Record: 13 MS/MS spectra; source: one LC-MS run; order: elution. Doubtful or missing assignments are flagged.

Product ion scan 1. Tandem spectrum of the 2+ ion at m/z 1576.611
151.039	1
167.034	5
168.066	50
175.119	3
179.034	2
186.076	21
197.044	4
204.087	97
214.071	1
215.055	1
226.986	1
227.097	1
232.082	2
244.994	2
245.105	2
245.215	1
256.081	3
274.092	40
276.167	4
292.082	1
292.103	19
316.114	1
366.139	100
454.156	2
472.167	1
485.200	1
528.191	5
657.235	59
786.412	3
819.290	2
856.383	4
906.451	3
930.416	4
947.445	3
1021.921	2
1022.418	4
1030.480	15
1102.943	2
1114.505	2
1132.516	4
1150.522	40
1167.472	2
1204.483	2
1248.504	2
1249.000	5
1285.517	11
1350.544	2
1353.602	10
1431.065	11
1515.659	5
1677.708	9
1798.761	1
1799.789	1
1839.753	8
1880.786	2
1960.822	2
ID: EDALN[+2204.7724]ETR (very likely, 90%)
Fragment assignments:
151.039	1	none
167.034	5	none
168.066	50	HexNAc-2H2O
175.119	3	y1
179.034	2	none
186.076	21	HexNAc-H2O
197.044	4	none
204.087	97	HexNAc
214.071	1	none
215.055	1	none
226.986	1	none
227.097	1	none
232.082	2	none
244.994	2	none
245.105	2	none
245.215	1	none
256.081	3	none
274.092	40	NeuAc-H2O
276.167	4	y2
292.082	1	none
292.103	19	NeuAc
316.114	1	b3
366.139	100	HexHexNAc
454.156	2	none
472.167	1	none
485.200	1	none
528.191	5	Hex2HexNAc
657.235	59	HexHexNAcNeuAc
786.412	3	none
819.290	2	none
856.383	4	none
906.451	3	none
930.416	4	none
947.445	3	Y0
1021.921	2	none
1022.418	4	none
1030.480	15	none
1102.943	2	none
1114.505	2	none
1132.516	4	none
1150.522	40	Y1
1167.472	2	none
1204.483	2	none
1248.504	2	none
1249.000	5	none
1285.517	11	none
1350.544	2	none
1353.602	10	Y2
1431.065	11	none
1515.659	5	Y3
1677.708	9	Y4
1798.761	1	none
1799.789	1	none
1839.753	8	Y5
1880.786	2	none
1960.822	2	none

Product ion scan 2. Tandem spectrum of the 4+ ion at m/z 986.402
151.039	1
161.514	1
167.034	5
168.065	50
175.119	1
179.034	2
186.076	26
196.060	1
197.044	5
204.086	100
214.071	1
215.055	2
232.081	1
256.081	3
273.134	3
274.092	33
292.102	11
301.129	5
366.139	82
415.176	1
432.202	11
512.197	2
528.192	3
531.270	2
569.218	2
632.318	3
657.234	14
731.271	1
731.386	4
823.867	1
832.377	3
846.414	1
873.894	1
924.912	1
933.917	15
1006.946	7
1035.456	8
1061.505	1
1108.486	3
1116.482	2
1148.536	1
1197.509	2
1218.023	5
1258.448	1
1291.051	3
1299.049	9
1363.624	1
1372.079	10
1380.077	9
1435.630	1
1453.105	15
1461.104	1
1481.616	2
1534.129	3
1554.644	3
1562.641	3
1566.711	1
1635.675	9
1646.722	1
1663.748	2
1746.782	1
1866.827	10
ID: HYTNSSQDVTVPC[+57.0215]R carrying about 2279 Da of N-glycan of unsettled composition (very likely, 90%)
Fragment assignments:
151.039	1	none
161.514	1	none
167.034	5	none
168.065	50	HexNAc-2H2O
175.119	1	y1
179.034	2	none
186.076	26	HexNAc-H2O
196.060	1	none
197.044	5	none
204.086	100	HexNAc
214.071	1	none
215.055	2	none
232.081	1	none
256.081	3	none
273.134	3	a2
274.092	33	NeuAc-H2O
292.102	11	NeuAc
301.129	5	b2
366.139	82	HexHexNAc
415.176	1	y3-NH3
432.202	11	y3
512.197	2	none
528.192	3	Hex2HexNAc
531.270	2	y4
569.218	2	none
632.318	3	y5
657.234	14	HexHexNAcNeuAc
731.271	1	none
731.386	4	y6
823.867	1	none
832.377	3	Y0++
846.414	1	y7
873.894	1	none
924.912	1	none
933.917	15	Y1++
1006.946	7	none
1035.456	8	Y2++
1061.505	1	y9
1108.486	3	none
1116.482	2	Y3++
1148.536	1	y10
1197.509	2	Y4++
1218.023	5	none
1258.448	1	none
1291.051	3	none
1299.049	9	none
1363.624	1	y12
1372.079	10	none
1380.077	9	none
1435.630	1	none
1453.105	15	none
1461.104	1	none
1481.616	2	none
1534.129	3	none
1554.644	3	none
1562.641	3	none
1566.711	1	none
1635.675	9	none
1646.722	1	none
1663.748	2	Y0
1746.782	1	none
1866.827	10	Y1

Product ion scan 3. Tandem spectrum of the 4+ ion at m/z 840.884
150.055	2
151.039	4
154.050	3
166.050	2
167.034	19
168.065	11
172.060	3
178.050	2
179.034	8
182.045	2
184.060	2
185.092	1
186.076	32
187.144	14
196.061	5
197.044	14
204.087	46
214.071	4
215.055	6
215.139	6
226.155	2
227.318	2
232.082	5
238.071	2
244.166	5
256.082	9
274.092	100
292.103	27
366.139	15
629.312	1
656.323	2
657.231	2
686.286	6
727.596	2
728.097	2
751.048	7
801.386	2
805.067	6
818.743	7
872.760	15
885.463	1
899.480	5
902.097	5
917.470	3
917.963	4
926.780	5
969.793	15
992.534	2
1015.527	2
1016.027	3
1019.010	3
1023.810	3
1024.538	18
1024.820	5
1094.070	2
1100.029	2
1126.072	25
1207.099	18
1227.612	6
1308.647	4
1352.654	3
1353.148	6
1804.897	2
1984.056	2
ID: no peptide assigned

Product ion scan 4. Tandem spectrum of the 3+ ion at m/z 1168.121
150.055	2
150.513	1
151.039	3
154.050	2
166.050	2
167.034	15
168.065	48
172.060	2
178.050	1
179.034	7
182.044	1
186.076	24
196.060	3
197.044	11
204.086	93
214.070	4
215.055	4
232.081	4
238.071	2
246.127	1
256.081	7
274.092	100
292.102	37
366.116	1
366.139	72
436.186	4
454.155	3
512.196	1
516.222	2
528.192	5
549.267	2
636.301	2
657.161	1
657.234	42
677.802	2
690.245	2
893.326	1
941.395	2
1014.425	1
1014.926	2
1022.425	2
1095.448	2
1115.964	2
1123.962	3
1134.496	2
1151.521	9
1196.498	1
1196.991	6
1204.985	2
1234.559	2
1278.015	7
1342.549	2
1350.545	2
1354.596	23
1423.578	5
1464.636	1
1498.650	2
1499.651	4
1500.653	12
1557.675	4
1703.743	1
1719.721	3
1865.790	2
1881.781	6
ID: C[+57.0215]IN[+2350.8304]QSIC[+57.0215]EK (very likely, 90%)
Fragment assignments:
150.055	2	none
150.513	1	none
151.039	3	none
154.050	2	none
166.050	2	none
167.034	15	none
168.065	48	HexNAc-2H2O
172.060	2	none
178.050	1	none
179.034	7	none
182.044	1	none
186.076	24	HexNAc-H2O
196.060	3	none
197.044	11	none
204.086	93	HexNAc
214.070	4	none
215.055	4	none
232.081	4	none
238.071	2	none
246.127	1	a2
256.081	7	none
274.092	100	NeuAc-H2O
292.102	37	NeuAc
366.116	1	none
366.139	72	HexHexNAc
436.186	4	y3
454.155	3	none
512.196	1	HexHexNAcFuc
516.222	2	b4
528.192	5	Hex2HexNAc
549.267	2	y4
636.301	2	y5
657.161	1	none
657.234	42	HexHexNAcNeuAc
677.802	2	Y1++
690.245	2	none
893.326	1	none
941.395	2	Y4++
1014.425	1	none
1014.926	2	none
1022.425	2	Y5++
1095.448	2	none
1115.964	2	none
1123.962	3	none
1134.496	2	none
1151.521	9	Y0
1196.498	1	none
1196.991	6	none
1204.985	2	none
1234.559	2	none
1278.015	7	none
1342.549	2	none
1350.545	2	none
1354.596	23	Y1
1423.578	5	none
1464.636	1	none
1498.650	2	none
1499.651	4	none
1500.653	12	Y1+Fuc
1557.675	4	Y2
1703.743	1	Y2+Fuc
1719.721	3	Y3
1865.790	2	none
1881.781	6	Y4

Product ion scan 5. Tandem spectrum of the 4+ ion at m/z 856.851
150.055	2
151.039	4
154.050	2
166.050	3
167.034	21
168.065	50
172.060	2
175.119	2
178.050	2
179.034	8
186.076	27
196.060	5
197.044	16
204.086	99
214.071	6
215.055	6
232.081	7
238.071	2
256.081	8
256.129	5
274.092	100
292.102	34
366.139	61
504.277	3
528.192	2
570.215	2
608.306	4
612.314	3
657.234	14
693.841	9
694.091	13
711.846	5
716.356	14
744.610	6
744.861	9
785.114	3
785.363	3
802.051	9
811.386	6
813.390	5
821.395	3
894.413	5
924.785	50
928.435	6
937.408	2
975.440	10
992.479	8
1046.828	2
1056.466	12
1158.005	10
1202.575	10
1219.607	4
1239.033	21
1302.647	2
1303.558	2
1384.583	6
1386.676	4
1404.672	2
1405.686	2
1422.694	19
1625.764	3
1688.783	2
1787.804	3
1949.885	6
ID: EVFVHPN[+2204.7724]YSK (very likely, 90%)
Fragment assignments:
150.055	2	none
151.039	4	none
154.050	2	none
166.050	3	none
167.034	21	none
168.065	50	HexNAc-2H2O
172.060	2	none
175.119	2	none
178.050	2	none
179.034	8	none
186.076	27	HexNAc-H2O
196.060	5	none
197.044	16	none
204.086	99	HexNAc
214.071	6	none
215.055	6	none
232.081	7	none
238.071	2	none
256.081	8	none
256.129	5	y4++
274.092	100	NeuAc-H2O
292.102	34	NeuAc
366.139	61	HexHexNAc
504.277	3	none
528.192	2	Hex2HexNAc
570.215	2	none
608.306	4	y5
612.314	3	b5
657.234	14	HexHexNAcNeuAc
693.841	9	none
694.091	13	none
711.846	5	Y1++
716.356	14	none
744.610	6	none
744.861	9	none
785.114	3	none
785.363	3	none
802.051	9	none
811.386	6	none
813.390	5	Y2++
821.395	3	none
894.413	5	Y3++
924.785	50	none
928.435	6	none
937.408	2	none
975.440	10	Y4++
992.479	8	none
1046.828	2	none
1056.466	12	b9-NH3
1158.005	10	none
1202.575	10	none
1219.607	4	Y0
1239.033	21	none
1302.647	2	none
1303.558	2	none
1384.583	6	none
1386.676	4	none
1404.672	2	none
1405.686	2	none
1422.694	19	Y1
1625.764	3	Y2
1688.783	2	none
1787.804	3	Y3
1949.885	6	Y4

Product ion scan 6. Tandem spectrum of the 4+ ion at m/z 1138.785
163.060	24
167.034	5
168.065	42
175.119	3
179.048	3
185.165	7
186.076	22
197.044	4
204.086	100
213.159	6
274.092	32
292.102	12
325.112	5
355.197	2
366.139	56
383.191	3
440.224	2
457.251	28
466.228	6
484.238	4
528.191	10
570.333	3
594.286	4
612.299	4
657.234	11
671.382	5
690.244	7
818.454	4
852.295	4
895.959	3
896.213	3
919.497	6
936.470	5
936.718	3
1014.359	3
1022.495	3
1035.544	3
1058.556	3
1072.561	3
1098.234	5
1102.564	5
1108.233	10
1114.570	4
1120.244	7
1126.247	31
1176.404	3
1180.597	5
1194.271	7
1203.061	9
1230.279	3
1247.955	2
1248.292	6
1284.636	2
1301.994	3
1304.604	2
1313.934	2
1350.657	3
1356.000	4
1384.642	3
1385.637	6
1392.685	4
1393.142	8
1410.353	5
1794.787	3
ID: unidentified

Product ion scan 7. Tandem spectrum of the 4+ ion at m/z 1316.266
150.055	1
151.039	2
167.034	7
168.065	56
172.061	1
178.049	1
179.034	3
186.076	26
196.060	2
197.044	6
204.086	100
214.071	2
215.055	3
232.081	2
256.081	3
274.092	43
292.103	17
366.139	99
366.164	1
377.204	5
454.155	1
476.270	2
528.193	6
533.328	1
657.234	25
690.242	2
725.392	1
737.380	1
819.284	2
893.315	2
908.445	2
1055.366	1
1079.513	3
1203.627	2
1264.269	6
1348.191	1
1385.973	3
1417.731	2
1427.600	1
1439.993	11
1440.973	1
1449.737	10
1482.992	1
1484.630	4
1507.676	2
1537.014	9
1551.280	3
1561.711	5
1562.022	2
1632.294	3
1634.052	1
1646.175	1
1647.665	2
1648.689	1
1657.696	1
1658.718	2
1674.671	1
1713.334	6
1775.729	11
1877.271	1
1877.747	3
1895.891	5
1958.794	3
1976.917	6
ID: not identified

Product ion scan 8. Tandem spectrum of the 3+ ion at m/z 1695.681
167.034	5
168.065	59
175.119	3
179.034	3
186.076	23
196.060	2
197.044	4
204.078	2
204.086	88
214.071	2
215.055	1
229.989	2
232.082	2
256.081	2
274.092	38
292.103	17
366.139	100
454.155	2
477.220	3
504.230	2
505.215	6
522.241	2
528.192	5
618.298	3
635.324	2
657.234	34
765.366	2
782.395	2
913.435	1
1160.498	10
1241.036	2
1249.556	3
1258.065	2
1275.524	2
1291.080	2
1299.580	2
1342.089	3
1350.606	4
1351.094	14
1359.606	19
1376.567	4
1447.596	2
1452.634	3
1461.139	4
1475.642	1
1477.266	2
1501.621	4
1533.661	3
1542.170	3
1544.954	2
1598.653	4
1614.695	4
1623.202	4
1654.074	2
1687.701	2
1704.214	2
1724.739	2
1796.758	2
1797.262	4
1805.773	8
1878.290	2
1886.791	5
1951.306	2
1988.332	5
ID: QQQHLFGSNVTDC[+57.0215]SGNFC[+57.0215]LFR plus an N-glycan of composition HexNAc5Hex6NeuAc2 (+2569.905 Da), site not determined (very likely, 90%)
Fragment assignments:
167.034	5	none
168.065	59	HexNAc-2H2O
175.119	3	y1
179.034	3	none
186.076	23	HexNAc-H2O
196.060	2	none
197.044	4	none
204.078	2	none
204.086	88	HexNAc
214.071	2	none
215.055	1	none
229.989	2	none
232.082	2	none
256.081	2	none
274.092	38	NeuAc-H2O
292.103	17	NeuAc
366.139	100	HexHexNAc
454.155	2	none
477.220	3	none
504.230	2	b4-H2O
505.215	6	b4-NH3
522.241	2	b4
528.192	5	Hex2HexNAc
618.298	3	b5-NH3
635.324	2	b5
657.234	34	HexHexNAcNeuAc
765.366	2	b6-NH3
782.395	2	b6
913.435	1	y7
1160.498	10	y9
1241.036	2	none
1249.556	3	none
1258.065	2	Y0++
1275.524	2	y10
1291.080	2	none
1299.580	2	none
1342.089	3	none
1350.606	4	none
1351.094	14	none
1359.606	19	Y1++
1376.567	4	y11
1447.596	2	none
1452.634	3	none
1461.139	4	Y2++
1475.642	1	y12
1477.266	2	none
1501.621	4	none
1533.661	3	none
1542.170	3	Y3++
1544.954	2	none
1598.653	4	none
1614.695	4	none
1623.202	4	Y4++
1654.074	2	none
1687.701	2	none
1704.214	2	Y5++
1724.739	2	none
1796.758	2	none
1797.262	4	none
1805.773	8	none
1878.290	2	none
1886.791	5	none
1951.306	2	none
1988.332	5	none

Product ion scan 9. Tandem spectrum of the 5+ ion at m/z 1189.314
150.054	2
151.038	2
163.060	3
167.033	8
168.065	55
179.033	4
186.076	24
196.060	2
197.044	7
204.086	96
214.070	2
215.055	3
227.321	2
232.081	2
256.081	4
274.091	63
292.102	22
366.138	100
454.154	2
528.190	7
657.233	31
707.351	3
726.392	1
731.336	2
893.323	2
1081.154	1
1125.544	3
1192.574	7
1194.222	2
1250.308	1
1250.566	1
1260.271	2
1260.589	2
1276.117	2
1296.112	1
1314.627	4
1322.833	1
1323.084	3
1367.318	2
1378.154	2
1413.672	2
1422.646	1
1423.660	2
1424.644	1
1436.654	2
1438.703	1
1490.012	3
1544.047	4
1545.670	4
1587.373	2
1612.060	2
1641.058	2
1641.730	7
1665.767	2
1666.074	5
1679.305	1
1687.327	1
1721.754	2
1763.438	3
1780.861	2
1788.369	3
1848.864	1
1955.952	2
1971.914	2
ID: unidentified

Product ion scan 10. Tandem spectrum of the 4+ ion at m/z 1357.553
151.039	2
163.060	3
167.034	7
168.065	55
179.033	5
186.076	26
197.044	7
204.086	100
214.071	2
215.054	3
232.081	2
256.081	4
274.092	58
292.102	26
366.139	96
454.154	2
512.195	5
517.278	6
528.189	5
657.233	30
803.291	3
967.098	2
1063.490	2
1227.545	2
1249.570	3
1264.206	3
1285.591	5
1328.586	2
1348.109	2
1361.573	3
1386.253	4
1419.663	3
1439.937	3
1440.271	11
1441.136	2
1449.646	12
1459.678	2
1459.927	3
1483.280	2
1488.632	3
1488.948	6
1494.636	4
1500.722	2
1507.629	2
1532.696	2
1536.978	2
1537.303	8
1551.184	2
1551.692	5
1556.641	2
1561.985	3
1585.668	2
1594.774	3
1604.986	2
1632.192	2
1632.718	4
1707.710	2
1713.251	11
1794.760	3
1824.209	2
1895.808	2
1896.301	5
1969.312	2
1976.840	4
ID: unassigned

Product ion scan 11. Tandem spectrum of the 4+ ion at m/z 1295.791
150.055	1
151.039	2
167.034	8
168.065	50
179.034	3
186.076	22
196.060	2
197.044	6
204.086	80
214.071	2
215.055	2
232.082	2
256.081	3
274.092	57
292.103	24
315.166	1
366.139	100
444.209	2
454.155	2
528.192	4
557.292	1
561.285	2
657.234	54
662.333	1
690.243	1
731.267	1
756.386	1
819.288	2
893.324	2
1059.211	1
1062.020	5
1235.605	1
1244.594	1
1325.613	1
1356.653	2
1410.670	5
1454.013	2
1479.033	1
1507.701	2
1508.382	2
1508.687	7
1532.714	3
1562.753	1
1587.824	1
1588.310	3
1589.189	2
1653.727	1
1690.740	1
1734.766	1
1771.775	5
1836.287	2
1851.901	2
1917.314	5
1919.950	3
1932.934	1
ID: SVQEIQATFFYFTPNK carrying about 3260 Da of N-glycan of unsettled composition (very likely, 90%)
Fragment assignments:
150.055	1	none
151.039	2	none
167.034	8	none
168.065	50	HexNAc-2H2O
179.034	3	none
186.076	22	HexNAc-H2O
196.060	2	none
197.044	6	none
204.086	80	HexNAc
214.071	2	none
215.055	2	none
232.082	2	none
256.081	3	none
274.092	57	NeuAc-H2O
292.103	24	NeuAc
315.166	1	b3
366.139	100	HexHexNAc
444.209	2	b4
454.155	2	none
528.192	4	Hex2HexNAc
557.292	1	b5
561.285	2	none
657.234	54	HexHexNAcNeuAc
662.333	1	none
690.243	1	none
731.267	1	none
756.386	1	b7
819.288	2	none
893.324	2	none
1059.211	1	none
1062.020	5	Y1++
1235.605	1	y10
1244.594	1	Y3++
1325.613	1	Y4++
1356.653	2	none
1410.670	5	none
1454.013	2	none
1479.033	1	none
1507.701	2	none
1508.382	2	none
1508.687	7	none
1532.714	3	none
1562.753	1	b13
1587.824	1	none
1588.310	3	none
1589.189	2	none
1653.727	1	none
1690.740	1	none
1734.766	1	none
1771.775	5	none
1836.287	2	none
1851.901	2	none
1917.314	5	none
1919.950	3	Y0
1932.934	1	none

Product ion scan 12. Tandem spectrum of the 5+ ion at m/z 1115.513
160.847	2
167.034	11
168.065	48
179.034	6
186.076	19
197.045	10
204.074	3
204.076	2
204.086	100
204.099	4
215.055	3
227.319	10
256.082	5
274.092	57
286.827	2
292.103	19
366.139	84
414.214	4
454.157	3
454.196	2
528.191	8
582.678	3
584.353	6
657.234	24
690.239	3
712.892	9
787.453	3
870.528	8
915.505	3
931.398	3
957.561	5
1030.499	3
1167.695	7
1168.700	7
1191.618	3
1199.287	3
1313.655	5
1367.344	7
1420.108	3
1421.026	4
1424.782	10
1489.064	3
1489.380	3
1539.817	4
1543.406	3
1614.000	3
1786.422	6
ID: LYHFLLGAWSLN[+2204.7724]ATELDPC[+57.0215]PLSPELLGLTK (very likely, 90%)
Fragment assignments:
160.847	2	none
167.034	11	none
168.065	48	HexNAc-2H2O
179.034	6	none
186.076	19	HexNAc-H2O
197.045	10	none
204.074	3	none
204.076	2	none
204.086	100	HexNAc
204.099	4	none
215.055	3	none
227.319	10	none
256.082	5	none
274.092	57	NeuAc-H2O
286.827	2	none
292.103	19	NeuAc
366.139	84	HexHexNAc
414.214	4	b3
454.157	3	none
454.196	2	none
528.191	8	Hex2HexNAc
582.678	3	none
584.353	6	y11++
657.234	24	HexHexNAcNeuAc
690.239	3	none
712.892	9	y13++
787.453	3	b6
870.528	8	y8
915.505	3	b8
931.398	3	none
957.561	5	y9
1030.499	3	none
1167.695	7	y11
1168.700	7	y11 M+1
1191.618	3	none
1199.287	3	none
1313.655	5	none
1367.344	7	none
1420.108	3	none
1421.026	4	Y5+++
1424.782	10	y13
1489.064	3	none
1489.380	3	none
1539.817	4	y14
1543.406	3	none
1614.000	3	none
1786.422	6	Y1++

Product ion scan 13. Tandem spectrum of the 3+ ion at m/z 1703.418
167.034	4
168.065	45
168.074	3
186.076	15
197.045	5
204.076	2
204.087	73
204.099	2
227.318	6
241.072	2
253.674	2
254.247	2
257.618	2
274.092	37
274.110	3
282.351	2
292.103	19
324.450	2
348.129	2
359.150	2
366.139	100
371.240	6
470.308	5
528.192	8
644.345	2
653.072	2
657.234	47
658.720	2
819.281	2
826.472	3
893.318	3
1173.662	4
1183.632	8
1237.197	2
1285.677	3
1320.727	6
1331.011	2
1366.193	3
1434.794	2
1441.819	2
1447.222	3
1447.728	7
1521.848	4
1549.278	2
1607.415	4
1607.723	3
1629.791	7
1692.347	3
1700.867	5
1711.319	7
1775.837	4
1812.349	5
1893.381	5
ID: VSNQTLSLFFTVLQDVPVR plus an N-glycan near 2944 Da; its composition is open, taking the precursor as the M+1 isotope peak (very likely, 90%)
Fragment assignments:
167.034	4	none
168.065	45	HexNAc-2H2O
168.074	3	none
186.076	15	HexNAc-H2O
197.045	5	none
204.076	2	none
204.087	73	HexNAc
204.099	2	none
227.318	6	none
241.072	2	none
253.674	2	none
254.247	2	none
257.618	2	none
274.092	37	NeuAc-H2O
274.110	3	none
282.351	2	none
292.103	19	NeuAc
324.450	2	none
348.129	2	none
359.150	2	none
366.139	100	HexHexNAc
371.240	6	y3
470.308	5	y4
528.192	8	Hex2HexNAc
644.345	2	none
653.072	2	none
657.234	47	HexHexNAcNeuAc
658.720	2	none
819.281	2	none
826.472	3	y7
893.318	3	none
1173.662	4	y10
1183.632	8	Y1++
1237.197	2	none
1285.677	3	none
1320.727	6	y11
1331.011	2	none
1366.193	3	Y3++
1434.794	2	none
1441.819	2	none
1447.222	3	Y4++
1447.728	7	Y4++ M+1
1521.848	4	none
1549.278	2	none
1607.415	4	none
1607.723	3	none
1629.791	7	none
1692.347	3	none
1700.867	5	none
1711.319	7	none
1775.837	4	none
1812.349	5	none
1893.381	5	none

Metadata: Experimental condition: material: plasma. Enzyme used for proteolysis: trypsin. Ions fragmented via HCD.